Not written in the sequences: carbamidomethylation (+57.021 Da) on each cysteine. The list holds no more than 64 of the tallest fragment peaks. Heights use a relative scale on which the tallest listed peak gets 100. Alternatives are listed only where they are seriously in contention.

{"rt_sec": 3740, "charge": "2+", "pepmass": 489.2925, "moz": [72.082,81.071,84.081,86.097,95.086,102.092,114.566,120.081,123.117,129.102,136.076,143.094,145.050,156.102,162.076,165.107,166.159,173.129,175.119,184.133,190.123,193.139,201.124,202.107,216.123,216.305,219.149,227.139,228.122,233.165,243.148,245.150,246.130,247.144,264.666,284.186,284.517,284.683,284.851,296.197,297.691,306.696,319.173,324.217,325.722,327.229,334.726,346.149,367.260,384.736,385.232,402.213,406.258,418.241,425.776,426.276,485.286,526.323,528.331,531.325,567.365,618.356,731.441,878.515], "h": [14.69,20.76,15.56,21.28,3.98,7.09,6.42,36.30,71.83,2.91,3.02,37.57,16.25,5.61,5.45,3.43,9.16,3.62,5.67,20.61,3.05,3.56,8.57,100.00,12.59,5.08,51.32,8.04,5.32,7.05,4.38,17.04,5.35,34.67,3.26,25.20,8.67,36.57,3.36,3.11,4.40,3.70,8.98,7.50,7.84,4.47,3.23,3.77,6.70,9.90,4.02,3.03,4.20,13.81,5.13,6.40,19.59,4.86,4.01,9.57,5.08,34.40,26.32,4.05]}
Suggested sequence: VFISLVGSR
Match confidence: 99%
Other contenders: none in contention
Formula: C45H76N12O12
Monoisotopic mass: 976.5706 Da
Mass error: -0.1 ppm
Backbone bonds with an ion: 7 of 8
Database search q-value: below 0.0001
Species: Mus musculus
Precursor neutral mass: 976.570 Da
Order not shown by the fragments: G7-S8
Matched peaks: 219.149: a_2; 120.081: immonium F; 247.144: b_2; 618.356: y_6; 731.441: y_7; 86.097: immonium L/I; 72.082: immonium V; 418.241: y_4; 531.325: y_5; 319.173: y_3; 175.119: y_1; 878.515: y_8

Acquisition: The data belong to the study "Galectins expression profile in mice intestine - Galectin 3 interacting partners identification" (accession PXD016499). The analysed material came from Mus musculus. Sample details: strain: C57BL/6; material: jejunum enterocytes. The proteins were cleaved with trypsin. Precursors were fragmented using HCD.